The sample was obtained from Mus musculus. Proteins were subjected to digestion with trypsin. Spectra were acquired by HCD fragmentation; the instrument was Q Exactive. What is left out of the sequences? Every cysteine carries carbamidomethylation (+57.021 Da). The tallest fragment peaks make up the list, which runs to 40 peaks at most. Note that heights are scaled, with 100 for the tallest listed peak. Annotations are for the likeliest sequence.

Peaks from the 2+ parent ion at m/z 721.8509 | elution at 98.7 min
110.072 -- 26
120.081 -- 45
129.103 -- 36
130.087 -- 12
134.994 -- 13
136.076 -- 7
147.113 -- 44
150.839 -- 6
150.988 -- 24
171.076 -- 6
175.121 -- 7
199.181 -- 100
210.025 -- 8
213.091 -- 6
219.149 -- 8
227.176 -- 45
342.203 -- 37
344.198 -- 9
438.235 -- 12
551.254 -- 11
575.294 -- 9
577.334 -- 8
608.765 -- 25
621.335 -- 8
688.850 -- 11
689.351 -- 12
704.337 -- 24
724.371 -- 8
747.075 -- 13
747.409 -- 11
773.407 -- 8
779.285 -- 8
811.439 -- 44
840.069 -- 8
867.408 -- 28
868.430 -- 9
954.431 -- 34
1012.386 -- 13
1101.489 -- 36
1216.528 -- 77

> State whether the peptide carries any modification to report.
No.

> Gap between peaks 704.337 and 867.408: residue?
The spacing of 163.071 matches tyrosine (Y), whose residue mass is 163.063.

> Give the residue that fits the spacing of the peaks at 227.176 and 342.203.
The separation is 115.027, consistent with aspartate (D) at residue mass 115.027.

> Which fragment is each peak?
110.072  H immonium
120.081  F immonium
129.103  y1-H2O
130.087  y1-NH3
136.076  Y immonium
147.113  y1
199.181  a2
227.176  b2
342.203  b3
438.235  y3
551.254  y8++
575.294  y4
608.765  y9++
704.337  y5
867.408  y6
954.431  y7
1216.528  y9

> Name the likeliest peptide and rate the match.
LLDFSYEHYQK (confidence 99%)